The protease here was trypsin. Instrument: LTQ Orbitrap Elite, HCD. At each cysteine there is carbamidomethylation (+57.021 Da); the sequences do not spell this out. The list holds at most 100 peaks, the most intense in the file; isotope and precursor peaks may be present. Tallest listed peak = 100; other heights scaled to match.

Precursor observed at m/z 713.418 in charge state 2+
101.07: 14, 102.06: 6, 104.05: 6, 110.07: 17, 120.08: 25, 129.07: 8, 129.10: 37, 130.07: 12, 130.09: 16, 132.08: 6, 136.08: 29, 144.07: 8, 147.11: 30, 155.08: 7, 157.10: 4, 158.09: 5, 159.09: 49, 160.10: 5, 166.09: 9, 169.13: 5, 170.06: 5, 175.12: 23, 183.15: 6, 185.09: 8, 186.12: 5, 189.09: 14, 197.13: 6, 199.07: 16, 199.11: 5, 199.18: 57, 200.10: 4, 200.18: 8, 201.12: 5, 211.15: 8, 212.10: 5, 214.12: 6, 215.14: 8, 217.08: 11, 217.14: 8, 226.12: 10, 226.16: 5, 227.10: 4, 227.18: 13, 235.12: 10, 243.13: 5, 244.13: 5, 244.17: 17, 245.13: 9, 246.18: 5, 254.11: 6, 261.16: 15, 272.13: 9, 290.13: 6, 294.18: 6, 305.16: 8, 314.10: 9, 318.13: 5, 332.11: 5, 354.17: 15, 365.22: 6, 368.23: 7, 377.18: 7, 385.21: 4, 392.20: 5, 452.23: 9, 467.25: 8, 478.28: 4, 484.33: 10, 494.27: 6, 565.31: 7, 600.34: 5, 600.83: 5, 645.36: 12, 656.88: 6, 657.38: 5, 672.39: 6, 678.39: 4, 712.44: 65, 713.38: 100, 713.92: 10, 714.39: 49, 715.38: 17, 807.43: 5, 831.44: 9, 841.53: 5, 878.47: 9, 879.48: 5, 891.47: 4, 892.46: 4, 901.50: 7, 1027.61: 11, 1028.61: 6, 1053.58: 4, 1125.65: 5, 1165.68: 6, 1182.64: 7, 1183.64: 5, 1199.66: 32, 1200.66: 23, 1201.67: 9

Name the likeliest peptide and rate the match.
LIGDWTRPILNK (near certain, 99%)

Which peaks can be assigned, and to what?
  129.10 y1-H2O
  130.09 y1-NH3
  147.11 y1
  159.09 imm. W
  160.10 imm. W 13C
  199.18 a2
  200.18 a2 13C
  227.18 b2
  244.13 y2-NH3
  261.16 y2
  600.34 y10(2+)
  600.83 y10(2+) 13C
  656.88 y11(2+)
  657.38 y11(2+) 13C
  841.53 y7
  1027.61 y8
  1028.61 y8 13C
  1165.68 b10
  1182.64 y10-NH3
  1183.64 y10-NH3 13C
  1199.66 y10
  1200.66 y10 13C
  1201.67 y10 13C2
Likely co-fragmented peptide: DTDSEAEIAEAFK [z=2] - b2 217.08, y2 294.18, b3 332.11, y3 365.22, y4 494.27, y5 565.31, y6 678.39, y7 807.43, y8 878.47